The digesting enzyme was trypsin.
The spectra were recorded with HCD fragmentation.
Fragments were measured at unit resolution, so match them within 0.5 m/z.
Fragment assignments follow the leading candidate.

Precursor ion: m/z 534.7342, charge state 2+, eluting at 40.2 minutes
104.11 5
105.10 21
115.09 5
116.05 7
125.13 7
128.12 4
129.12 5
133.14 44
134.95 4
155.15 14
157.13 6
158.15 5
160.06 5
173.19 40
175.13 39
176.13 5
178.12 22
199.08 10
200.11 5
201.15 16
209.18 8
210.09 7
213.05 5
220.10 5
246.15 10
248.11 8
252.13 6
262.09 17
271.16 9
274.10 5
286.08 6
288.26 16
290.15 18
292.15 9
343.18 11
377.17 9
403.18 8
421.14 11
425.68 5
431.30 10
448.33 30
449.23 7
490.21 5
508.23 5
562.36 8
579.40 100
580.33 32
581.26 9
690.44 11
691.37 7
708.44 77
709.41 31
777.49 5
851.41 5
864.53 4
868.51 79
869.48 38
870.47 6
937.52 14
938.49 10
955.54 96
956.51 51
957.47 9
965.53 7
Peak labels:
- y1 +R, 175.13
- y2 +I, 288.26
- y3 +C[+57.0215], 448.33
- y4 +M, 579.40
- y4^2, 290.15
- y5 +E, 708.44
- y6 +C[+57.0215], 868.51
- y7 +S, 955.54
- b2 +LS, 201.15
- b4 +C[+57.0215]E, 490.21
- y1-H2O, 157.13
- y2-NH3, 271.16
- y3-NH3, 431.30
- y4-NH3, 562.36
- y5-H2O, 690.44
- y6-NH3, 851.41
- y7-H2O, 937.52
- b3-H2O, 343.18
- a2, 173.19
- M immonium, 104.11
- y3 iso1, 449.23
- y4 iso1, 580.33
- y5 iso1, 709.41
- y6 iso1, 869.48
- y7-H2O iso1, 938.49
- y7 iso1, 956.51
Call: LSC[+57.0215]EMC[+57.0215]IR (0.99)
Mods: carbamidomethylation on C3 and carbamidomethylation on C6
Calculated monoisotopic mass: 1067.4562 Da
Precursor error: -2.2 ppm
Matched intensity: 70%
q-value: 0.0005
Residues whose order the peaks leave open: none